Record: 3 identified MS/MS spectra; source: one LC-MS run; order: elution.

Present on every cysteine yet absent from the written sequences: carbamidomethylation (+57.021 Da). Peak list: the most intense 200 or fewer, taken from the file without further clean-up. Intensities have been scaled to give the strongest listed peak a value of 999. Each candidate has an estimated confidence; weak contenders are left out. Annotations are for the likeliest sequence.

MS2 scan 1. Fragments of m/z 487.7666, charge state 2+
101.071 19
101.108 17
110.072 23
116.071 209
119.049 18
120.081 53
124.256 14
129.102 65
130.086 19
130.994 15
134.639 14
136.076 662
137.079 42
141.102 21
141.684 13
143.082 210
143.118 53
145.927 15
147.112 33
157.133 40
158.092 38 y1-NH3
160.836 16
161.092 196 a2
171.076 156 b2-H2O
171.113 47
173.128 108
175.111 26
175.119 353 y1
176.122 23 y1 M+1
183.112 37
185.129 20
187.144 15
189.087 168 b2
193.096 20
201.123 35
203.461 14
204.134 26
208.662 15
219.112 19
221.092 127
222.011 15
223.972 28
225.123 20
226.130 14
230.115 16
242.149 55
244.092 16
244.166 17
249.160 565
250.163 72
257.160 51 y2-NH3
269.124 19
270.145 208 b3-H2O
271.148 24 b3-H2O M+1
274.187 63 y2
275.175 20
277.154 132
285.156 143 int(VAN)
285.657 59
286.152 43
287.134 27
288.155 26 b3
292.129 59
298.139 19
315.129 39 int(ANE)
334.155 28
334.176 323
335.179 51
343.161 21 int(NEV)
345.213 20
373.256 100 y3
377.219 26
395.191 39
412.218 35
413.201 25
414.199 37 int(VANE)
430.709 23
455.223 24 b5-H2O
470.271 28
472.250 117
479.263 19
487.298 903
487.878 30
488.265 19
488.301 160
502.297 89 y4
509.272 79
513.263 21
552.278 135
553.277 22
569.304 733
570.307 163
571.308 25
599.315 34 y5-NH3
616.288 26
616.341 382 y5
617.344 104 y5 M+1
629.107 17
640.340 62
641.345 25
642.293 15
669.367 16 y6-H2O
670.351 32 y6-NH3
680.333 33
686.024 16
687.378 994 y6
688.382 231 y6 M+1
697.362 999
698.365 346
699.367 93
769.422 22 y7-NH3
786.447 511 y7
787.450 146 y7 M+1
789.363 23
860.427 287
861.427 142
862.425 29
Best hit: STVANEVVR
Probability correct: 99%

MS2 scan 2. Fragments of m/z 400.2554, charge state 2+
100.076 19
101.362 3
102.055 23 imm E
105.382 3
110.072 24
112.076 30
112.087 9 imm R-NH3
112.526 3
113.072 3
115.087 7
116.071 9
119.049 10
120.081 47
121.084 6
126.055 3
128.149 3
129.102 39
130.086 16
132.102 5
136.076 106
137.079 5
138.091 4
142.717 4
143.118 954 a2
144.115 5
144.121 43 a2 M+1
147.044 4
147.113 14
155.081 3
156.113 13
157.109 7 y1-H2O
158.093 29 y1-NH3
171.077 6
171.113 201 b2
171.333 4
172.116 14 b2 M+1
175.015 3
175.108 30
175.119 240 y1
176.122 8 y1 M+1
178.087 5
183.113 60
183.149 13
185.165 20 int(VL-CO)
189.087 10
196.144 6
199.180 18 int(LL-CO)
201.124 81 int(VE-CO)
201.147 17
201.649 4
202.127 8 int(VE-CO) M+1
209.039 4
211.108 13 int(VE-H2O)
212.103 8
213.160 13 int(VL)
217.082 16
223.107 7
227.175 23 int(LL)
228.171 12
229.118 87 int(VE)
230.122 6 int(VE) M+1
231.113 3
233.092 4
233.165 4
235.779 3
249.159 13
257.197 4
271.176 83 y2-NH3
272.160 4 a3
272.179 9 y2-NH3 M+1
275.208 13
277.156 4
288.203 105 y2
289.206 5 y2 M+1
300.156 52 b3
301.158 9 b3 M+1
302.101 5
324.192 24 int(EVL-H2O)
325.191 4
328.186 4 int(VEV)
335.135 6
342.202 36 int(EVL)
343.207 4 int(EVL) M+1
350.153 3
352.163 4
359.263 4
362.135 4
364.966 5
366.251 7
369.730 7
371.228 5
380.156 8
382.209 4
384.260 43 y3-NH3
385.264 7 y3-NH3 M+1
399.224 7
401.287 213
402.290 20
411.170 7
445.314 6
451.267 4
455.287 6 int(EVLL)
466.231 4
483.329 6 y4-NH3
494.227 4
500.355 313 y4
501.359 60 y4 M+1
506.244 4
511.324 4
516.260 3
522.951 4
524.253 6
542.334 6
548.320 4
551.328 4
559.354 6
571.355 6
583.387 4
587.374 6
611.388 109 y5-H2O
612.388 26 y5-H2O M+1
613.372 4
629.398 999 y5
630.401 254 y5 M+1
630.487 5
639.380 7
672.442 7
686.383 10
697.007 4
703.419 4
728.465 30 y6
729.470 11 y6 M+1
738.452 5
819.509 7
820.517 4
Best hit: AVEVLLR
Probability correct: 95%

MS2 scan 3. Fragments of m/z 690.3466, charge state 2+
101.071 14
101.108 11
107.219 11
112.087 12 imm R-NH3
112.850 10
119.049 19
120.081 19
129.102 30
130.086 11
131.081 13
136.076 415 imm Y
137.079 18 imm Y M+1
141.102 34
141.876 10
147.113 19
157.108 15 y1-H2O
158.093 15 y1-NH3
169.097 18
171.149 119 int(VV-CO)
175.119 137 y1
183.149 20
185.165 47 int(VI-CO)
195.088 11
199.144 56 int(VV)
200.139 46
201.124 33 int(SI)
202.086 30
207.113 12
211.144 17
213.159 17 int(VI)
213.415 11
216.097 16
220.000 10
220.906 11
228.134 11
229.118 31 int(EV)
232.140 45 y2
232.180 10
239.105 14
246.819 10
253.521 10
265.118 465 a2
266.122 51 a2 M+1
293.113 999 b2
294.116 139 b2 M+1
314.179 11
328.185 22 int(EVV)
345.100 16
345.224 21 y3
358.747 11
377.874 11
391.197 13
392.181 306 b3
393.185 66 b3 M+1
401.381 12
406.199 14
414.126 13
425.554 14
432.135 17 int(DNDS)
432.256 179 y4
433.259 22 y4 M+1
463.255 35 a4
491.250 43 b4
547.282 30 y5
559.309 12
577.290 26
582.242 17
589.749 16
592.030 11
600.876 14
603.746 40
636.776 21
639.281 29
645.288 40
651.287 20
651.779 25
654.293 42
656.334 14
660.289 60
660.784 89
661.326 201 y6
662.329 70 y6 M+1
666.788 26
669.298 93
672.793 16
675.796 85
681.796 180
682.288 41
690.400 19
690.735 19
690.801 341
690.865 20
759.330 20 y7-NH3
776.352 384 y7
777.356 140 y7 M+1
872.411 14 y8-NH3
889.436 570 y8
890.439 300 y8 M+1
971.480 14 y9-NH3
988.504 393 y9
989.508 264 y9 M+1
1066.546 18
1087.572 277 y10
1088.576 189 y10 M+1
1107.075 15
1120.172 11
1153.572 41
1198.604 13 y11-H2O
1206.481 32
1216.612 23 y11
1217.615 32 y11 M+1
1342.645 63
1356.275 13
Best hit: YEVVIDNDSIGR
Probability correct: 99%

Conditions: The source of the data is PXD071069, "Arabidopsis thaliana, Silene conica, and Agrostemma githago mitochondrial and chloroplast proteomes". Sample details: organism: Arabidopsis thaliana; strain: Col-0; material: purified chloroplasts from rosette leaves; time: about 9 weeks after sowing; medium: potting mix, short day (10 h light); extract: PreOmics iST lysis, S-trap tryptic digest. Proteolysis was carried out with trypsin. Spectra from Q Exactive HF, fragmentation method HCD.